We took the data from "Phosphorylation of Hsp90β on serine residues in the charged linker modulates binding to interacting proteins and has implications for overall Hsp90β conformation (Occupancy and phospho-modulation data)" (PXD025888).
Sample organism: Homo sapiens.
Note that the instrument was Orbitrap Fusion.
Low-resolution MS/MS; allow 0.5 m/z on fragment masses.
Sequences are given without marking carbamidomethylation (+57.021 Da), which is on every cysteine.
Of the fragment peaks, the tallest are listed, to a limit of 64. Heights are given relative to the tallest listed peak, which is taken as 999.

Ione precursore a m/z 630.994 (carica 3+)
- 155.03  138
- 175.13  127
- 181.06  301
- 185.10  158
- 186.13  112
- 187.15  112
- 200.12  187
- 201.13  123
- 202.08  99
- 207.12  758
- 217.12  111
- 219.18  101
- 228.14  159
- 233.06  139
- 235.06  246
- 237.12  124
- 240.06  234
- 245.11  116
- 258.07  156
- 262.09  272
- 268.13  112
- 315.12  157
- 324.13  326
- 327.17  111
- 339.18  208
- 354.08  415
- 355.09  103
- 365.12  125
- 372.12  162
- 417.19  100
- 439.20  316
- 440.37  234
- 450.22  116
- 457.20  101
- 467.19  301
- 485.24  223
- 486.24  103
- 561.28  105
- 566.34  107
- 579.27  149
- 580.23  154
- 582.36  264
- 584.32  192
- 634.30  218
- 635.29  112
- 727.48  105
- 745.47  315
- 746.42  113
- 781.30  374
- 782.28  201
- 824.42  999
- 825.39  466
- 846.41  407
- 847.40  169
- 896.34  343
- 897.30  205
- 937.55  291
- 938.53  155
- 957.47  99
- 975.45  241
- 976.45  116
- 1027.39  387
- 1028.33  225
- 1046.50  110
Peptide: EQNIVFNAETYSNLIK[Label:13C(6)15N(2)]
ID confidence: 99%
PTMs: a heavy SILAC label on K16
Theoretical neutral mass: 1889.9614 Da
Bond coverage: 11 of 15
From protein: Leucine-rich PPR motif-containing protein, mitochondrial (LRPPRC, P42704)
Location: 1060-1075
Species: Homo sapiens
Observed mass: 1889.960 Da
Order not shown by the fragments: E1-Q2, F6-N7, S12-L14
Matched peaks: [(155.03, "y1+"), (240.06, "b2-H2O+"), (258.07, "b2+"), (268.13, "y2+"), (354.08, "b3-H2O+"), (355.09, "b3-H2O+ isotope"), (372.12, "b3+"), (467.19, "b4-H2O+"), (485.24, "b4+"), (566.34, "b5-H2O+"), (582.36, "y5+"), (584.32, "b5+"), (727.48, "y6-H2O+"), (745.47, "y6+"), (746.42, "y6+ isotope"), (846.41, "y7+"), (847.40, "y7+ isotope"), (975.45, "y8+"), (976.45, "y8+ isotope"), (1046.50, "y9+")]